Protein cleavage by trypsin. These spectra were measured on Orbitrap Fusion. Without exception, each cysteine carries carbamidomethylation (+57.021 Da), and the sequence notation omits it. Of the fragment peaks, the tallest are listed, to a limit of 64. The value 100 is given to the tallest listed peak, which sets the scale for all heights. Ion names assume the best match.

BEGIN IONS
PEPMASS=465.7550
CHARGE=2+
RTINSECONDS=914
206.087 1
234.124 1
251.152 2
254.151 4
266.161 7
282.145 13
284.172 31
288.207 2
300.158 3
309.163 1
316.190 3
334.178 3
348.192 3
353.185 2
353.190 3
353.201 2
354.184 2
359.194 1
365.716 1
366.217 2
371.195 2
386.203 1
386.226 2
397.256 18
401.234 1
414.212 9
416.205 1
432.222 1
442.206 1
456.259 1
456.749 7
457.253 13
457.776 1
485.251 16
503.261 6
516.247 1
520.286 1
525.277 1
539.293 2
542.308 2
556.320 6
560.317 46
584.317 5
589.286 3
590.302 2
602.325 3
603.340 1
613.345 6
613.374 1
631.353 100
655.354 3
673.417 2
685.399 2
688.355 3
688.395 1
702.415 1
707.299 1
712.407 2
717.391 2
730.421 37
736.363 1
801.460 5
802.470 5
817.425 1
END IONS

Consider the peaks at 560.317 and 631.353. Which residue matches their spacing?
Peak-to-peak difference 71.036; matches alanine (A), residue mass 71.037.

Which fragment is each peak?
284.172: y2 +HK; 397.256: y3 +L; 560.317: y4 +Y; 631.353: y5 +A; 730.421: y6 +V; 365.716: y6++; 801.460: y7 +A; 401.234: y7++; 300.158: b3 +EAV; 371.195: b4 +A; 266.161: y2-H2O; 542.308: y4-H2O; 282.145: b3-H2O; 353.185: b4-H2O; 516.247: b5-H2O; 456.749: precursor-H2O++; 251.152: internal LH; 334.178: internal VAY; 348.192: internal AYL; 414.212: internal YLH; 485.251: internal AYLH

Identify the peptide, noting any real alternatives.
EAVAYLHK
Assignment confidence: confident